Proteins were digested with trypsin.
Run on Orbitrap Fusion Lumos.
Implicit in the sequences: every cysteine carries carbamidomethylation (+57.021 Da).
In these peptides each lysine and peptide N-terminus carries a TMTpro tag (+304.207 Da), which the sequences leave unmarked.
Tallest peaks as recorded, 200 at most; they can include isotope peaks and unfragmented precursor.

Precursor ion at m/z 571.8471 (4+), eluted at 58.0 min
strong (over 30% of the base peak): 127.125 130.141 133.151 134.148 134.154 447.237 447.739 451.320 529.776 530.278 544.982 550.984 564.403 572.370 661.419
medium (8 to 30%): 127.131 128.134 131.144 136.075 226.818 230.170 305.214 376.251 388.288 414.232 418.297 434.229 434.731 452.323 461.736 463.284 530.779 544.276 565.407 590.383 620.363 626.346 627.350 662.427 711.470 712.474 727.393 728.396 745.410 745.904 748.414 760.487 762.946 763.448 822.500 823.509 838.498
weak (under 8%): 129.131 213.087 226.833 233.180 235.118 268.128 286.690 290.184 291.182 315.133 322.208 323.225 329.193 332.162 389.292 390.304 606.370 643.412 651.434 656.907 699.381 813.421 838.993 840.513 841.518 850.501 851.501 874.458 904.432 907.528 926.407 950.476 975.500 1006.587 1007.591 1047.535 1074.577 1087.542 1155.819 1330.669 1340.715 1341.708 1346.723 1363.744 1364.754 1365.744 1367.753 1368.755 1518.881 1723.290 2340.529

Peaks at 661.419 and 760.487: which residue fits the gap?
The gap comes to 99.068. The residue that fits is valine (V), residue mass 99.068.

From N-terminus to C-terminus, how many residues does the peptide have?
Residues: 13.

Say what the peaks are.
451.320 = y1, 651.434 = y3, 656.907 = y6^2, 762.946 = y8^2, 418.297 = b1, 590.383 = b3, 661.419 = b4, 760.487 = b5, 643.412 = b4-18, 390.304 = a1, 874.458 = internal PDKND, 975.500 = internal PDKNDT, 305.214 = whole tag, 127.125 = tag reporter, 127.131 = tag reporter, 128.134 = tag reporter, 129.131 = tag reporter, 130.141 = tag reporter, 131.144 = tag reporter, 133.151 = tag reporter, 134.148 = tag reporter, 134.154 = tag reporter, 452.323 = y1+i, 662.427 = b4+i, 763.448 = y8^2+i

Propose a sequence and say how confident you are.
IATAVPDKNDTVK
Est. probability: 0.99

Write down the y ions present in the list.
y1, y3, y6 and y8.

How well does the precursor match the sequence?
The error is -1.2 ppm relative to the theoretical m/z of 571.8478.

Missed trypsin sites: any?
missed=1; after K8.